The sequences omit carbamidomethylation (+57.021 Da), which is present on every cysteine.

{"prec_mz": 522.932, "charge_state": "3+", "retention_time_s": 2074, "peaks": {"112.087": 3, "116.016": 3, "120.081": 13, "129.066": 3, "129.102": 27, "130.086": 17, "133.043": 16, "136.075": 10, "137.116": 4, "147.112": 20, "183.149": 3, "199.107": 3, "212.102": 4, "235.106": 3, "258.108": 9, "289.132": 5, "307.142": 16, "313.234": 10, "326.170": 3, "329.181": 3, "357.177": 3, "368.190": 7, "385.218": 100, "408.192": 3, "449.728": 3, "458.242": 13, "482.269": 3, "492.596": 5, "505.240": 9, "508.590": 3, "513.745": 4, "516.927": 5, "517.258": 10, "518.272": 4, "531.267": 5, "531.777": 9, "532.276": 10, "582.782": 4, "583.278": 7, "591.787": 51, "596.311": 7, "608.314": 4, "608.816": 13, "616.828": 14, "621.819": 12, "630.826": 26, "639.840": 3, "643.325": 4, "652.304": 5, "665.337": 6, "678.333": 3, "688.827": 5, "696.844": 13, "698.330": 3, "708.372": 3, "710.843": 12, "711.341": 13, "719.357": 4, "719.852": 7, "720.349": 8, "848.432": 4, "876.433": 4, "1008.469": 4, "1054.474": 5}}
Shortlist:
* RIDPNYRFPTCK (0.99)
Theoretical neutral mass: 1565.7773 Da; Share of listed intensity explained: 76%; Taxon: Homo sapiens
Ions assigned:
b3	385.218
y9^2+	591.787
y1-H2O	129.102
b10^2+	630.826
y1	147.112
y1-NH3	130.086
immonium C(cam)	133.043
y2	307.142
y11-H2O^2+	696.844
b7^2+	458.242
immonium F	120.081
b11^2+ iso1	711.341
b10-H2O^2+	621.819
b11^2+	710.843
immonium Y	136.075
parent-NH3^3+	517.258
b8^2+ iso1	532.276
b8^2+	531.777
y4	505.240
b3-NH3	368.190
b5	596.311
y9-NH3^2+	583.278
y5	652.304
parent-H2O^3+	516.927
y2-H2O	289.132
int PNYR	531.267
y9-H2O^2+	582.782
int PN	212.102
y3	408.192
b4	482.269
b7-NH3^2+	449.728
int PT	199.107
immonium R-NH3	112.087
int PNYRF	678.333
int IDP	326.170

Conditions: The sample is from Homo sapiens. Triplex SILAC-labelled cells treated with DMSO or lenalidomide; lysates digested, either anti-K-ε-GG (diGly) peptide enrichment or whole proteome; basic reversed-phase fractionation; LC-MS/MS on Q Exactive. Sample details: extract: whole proteome; method: triplex SILAC (light/medium/heavy), basic reversed-phase fractionation, Q Exactive; silac mix: light lenalidomide 1 uM, medium lenalidomide 10 uM, heavy DMSO; fraction: 06. Protein digestion was performed with trypsin. The method of fragmentation was HCD.